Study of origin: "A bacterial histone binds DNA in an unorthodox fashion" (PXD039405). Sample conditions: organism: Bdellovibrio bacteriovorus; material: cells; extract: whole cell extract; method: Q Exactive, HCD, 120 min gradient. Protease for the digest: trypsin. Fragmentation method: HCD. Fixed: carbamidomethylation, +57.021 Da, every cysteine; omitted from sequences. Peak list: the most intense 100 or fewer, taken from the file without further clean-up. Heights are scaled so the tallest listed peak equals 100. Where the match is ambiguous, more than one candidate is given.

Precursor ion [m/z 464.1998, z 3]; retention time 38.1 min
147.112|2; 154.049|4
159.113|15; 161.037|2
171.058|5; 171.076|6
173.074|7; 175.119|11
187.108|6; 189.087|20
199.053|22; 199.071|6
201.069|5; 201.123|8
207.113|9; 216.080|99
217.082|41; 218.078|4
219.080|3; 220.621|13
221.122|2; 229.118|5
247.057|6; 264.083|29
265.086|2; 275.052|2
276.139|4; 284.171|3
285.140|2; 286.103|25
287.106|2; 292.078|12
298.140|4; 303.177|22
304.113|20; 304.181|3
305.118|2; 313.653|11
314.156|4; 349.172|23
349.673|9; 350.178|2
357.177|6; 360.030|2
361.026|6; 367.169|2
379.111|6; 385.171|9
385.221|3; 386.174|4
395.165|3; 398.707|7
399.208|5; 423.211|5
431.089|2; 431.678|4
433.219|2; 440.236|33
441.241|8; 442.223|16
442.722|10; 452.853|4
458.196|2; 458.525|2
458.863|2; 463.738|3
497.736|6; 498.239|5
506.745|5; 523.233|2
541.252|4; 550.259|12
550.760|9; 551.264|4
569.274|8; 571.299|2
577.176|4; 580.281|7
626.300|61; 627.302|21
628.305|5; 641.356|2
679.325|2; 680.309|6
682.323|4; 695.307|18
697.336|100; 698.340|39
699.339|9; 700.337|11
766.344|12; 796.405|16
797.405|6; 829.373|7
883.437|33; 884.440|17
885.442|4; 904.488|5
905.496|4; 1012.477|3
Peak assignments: y1 +R = 175.119; y3 +GA = 303.177; y4 +H = 440.236; y4^2+ = 220.621; y5 +E = 569.274; y5^2+ = 285.140; y6 +G = 626.300; y6^2+ = 313.653; y7 +A = 697.336; y7^2+ = 349.172; y8 +V = 796.405; y8^2+ = 398.707; y9 +S = 883.437; y9^2+ = 442.223; y10 +E = 1012.477; y10^2+ = 506.745; y11^2+ +S = 550.259; b2 +CM = 292.078; b3 +S = 379.111; y4-NH3 = 423.211; y5-H2O^2+ = 276.139; y7-H2O = 679.325; y7-NH3 = 680.309; y9-H2O^2+ = 433.219; y10-H2O^2+ = 497.736; y11-H2O^2+ = 541.252; b5-H2O = 577.176; a2 = 264.083; p-H2O^3+ = 458.196; p-NH3^3+ = 458.525; SV-CO internal = 159.113; SV internal = 187.108; SE-CO internal = 189.087; SE-H2O internal = 199.071; MS-H2O internal = 201.069; SE internal = 217.082; MS internal = 219.080; SES-H2O internal = 286.103; SES internal = 304.113; VAGE internal = 357.177; AGEH internal = 395.165; y4^2+ isotope = 221.122; a2 isotope = 265.086; SES-H2O internal isotope = 287.106; y3 isotope = 304.181; SES internal isotope = 305.118; y6^2+ isotope = 314.156; y7^2+ isotope = 349.673; y7^2+ 2nd isotope = 350.178; y8^2+ isotope = 399.208; y4 isotope = 441.241; y9^2+ isotope = 442.722; p-NH3^3+ isotope = 458.863; y10-H2O^2+ isotope = 498.239; y11^2+ isotope = 550.760; y11^2+ 2nd isotope = 551.264; y6 isotope = 627.302; y6 2nd isotope = 628.305; y7 isotope = 698.340; y7 2nd isotope = 699.339; y8 isotope = 797.405; y9 isotope = 884.440; y9 2nd isotope = 885.442
Proposed peptide: CMSESVAGEHGAR [99%]
Elemental formula: C53H87N19O21S2 | Calculated monoisotopic mass: 1389.5765 Da | Error: +0.7 ppm | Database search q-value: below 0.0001 | From protein: ATP synthase gamma chain (atpG, Q6MGM6) | Residues: 237-249 | Precursor neutral mass: 1389.578 Da